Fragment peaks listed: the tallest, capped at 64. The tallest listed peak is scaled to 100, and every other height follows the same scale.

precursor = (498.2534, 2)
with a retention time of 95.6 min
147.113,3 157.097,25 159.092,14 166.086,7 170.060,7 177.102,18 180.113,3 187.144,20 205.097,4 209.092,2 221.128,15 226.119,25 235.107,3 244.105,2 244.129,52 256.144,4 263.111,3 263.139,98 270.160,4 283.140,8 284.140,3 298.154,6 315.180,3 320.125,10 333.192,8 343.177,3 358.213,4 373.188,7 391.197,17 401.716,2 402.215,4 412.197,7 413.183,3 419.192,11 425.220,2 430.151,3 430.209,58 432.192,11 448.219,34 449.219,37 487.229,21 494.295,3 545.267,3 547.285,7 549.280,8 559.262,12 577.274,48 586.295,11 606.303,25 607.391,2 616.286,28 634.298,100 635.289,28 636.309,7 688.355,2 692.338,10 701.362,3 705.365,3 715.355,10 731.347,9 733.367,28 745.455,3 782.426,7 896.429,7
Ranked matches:
1. VGFDKWPF (99%)
Mods: none
Theoretical neutral mass: 994.4913 Da
Mass error: +1.0 ppm
Matched intensity: 45%
Bonds covered: 7 of 7
From protein: Neuroendocrine convertase 2 (Pcsk2, P28841)
Location: 546-553
Precursor neutral mass: 994.492 Da
Peptide ends: one end was not made by the enzyme
Order not fixed by the main ion series: none
Fragment matches: b2+ (157.097) | W immonium (159.092) | y1+ (166.086) | y2+ (263.139) | int. GFD (320.125) | a4+ (391.197) | b4+ (419.192) | int. DKW (430.209) | int. GFDK (448.219) | y3+ (449.219) | b5+ (547.285) | int. FDKW (577.274) | y5+ (692.338) | b6-H2O+ (715.355) | b6+ (733.367) | y7+ (896.429)

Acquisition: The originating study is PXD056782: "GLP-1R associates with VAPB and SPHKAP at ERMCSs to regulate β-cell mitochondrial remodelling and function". The biological material was derived from Rattus norvegicus. Sample conditions: material: beta cell line (insulinoma cells); extract: anti-FLAG co-immunoprecipitate, on-bead tryptic digest. The sample was digested using trypsin. Fragmentation: HCD; instrument: Q Exactive.